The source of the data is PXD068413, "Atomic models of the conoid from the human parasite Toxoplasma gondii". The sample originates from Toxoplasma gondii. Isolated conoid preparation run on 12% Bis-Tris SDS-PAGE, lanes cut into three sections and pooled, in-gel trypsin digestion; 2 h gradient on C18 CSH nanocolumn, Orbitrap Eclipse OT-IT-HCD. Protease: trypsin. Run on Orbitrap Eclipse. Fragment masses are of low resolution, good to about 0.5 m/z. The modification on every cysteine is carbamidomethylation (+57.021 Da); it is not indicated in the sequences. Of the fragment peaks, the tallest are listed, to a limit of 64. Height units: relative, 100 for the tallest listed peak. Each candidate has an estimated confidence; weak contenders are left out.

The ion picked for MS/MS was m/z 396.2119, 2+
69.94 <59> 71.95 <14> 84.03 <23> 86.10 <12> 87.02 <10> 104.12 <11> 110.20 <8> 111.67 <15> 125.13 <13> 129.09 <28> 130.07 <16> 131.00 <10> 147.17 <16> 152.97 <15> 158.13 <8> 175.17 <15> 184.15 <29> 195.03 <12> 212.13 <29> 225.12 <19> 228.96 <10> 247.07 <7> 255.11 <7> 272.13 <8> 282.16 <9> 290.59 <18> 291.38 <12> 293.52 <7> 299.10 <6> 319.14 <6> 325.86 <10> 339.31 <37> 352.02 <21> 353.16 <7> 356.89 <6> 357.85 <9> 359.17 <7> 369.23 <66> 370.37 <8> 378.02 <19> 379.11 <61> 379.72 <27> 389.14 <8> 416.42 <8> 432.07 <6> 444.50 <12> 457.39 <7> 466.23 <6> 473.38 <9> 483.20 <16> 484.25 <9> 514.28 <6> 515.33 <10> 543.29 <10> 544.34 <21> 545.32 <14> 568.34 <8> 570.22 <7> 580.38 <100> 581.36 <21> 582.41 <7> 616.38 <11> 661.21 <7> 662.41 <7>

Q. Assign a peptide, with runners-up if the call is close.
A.
1. NPPNPPR, probability 99%

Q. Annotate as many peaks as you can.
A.
immonium P	69.94
y1-NH3	158.13
y1	175.17
a2	184.15
b2-NH3	195.03
b2	212.13
y2-NH3	255.11
y2	272.13
y6^2+	339.31
y3	369.23
y3 isotope	370.37
y4-NH3	466.23
y4	483.20
y5	580.38
y5 isotope	581.36